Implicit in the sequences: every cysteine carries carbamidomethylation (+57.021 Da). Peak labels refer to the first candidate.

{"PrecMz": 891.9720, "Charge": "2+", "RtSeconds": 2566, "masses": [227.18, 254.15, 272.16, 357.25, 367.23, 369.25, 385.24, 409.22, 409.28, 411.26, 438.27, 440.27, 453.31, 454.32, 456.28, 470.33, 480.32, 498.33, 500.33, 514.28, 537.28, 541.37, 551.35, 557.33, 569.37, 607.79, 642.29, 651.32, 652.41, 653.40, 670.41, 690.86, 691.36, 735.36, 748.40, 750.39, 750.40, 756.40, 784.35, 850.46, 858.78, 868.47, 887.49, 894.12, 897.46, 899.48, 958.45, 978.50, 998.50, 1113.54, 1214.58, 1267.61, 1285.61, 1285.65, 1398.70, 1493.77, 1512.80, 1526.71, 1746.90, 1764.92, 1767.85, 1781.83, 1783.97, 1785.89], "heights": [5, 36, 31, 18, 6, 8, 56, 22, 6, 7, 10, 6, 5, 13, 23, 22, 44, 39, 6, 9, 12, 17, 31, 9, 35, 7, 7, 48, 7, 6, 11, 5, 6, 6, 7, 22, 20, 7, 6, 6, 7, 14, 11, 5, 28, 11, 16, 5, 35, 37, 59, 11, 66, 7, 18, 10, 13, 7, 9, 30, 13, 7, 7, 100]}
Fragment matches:
| m/z | ion |
|---|---|
| 227.18 | int(IL) |
| 254.15 | b3-H2O |
| 272.16 | b3 |
| 357.25 | a4 |
| 385.24 | b4 |
| 409.22 | y3 |
| 470.33 | a5 |
| 480.32 | b5-H2O |
| 498.33 | b5 |
| 537.28 | y4 |
| 551.35 | b6-H2O |
| 569.37 | b6 |
| 607.79 | y10²⁺ |
| 651.32 | y5 |
| 670.41 | b7 |
| 690.86 | y12-H2O²⁺ |
| 691.36 | y12-H2O²⁺ 13C |
| 750.39 | y6 |
| 756.40 | y13²⁺ |
| 868.47 | b9-H2O |
| 897.46 | y7 |
| 998.50 | y8 |
| 1113.54 | y9 |
| 1214.58 | y10 |
| 1267.61 | y11-H2O |
| 1285.61 | y11 |
| 1398.70 | y12 |
| 1493.77 | y13-H2O |
Peptide: ASILLATDTFVNQYAR (high, 99%)
Formula: C80H127N21O25; Calculated monoisotopic mass: 1781.9312 Da; Error: -1.0 ppm; Protein: Acyl-acyl carrier protein synthetase (CCNA_01807, A0A0H3C7G6); Measured neutral mass: 1781.929 Da

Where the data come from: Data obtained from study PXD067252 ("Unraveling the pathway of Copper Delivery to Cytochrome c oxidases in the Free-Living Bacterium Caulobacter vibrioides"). The sample under study is from Caulobacter vibrioides NA1000. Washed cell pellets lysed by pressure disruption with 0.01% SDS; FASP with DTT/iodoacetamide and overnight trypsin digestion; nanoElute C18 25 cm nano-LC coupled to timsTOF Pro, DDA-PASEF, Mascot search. Digestion enzyme: trypsin. Measured on timsTOF Pro.